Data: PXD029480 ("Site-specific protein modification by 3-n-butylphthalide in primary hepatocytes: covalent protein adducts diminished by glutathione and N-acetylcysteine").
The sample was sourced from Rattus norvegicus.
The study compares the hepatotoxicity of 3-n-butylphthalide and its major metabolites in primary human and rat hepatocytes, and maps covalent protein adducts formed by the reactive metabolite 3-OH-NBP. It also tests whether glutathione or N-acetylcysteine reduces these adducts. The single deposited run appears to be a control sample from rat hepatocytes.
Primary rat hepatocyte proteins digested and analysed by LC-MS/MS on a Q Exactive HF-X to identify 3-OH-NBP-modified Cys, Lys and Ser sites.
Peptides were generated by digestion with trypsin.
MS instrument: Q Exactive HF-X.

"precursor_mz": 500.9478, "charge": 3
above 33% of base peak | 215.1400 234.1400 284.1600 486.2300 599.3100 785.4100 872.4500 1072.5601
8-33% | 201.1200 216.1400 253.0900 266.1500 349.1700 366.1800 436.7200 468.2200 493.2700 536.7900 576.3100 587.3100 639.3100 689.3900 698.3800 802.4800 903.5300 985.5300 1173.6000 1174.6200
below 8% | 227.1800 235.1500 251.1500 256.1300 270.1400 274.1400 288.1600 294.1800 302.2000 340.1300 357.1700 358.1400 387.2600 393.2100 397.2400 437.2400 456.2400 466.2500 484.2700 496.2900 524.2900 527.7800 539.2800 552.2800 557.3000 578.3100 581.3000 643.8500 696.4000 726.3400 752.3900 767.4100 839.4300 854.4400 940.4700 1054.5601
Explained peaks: none made
Candidate sequences: no peptide assigned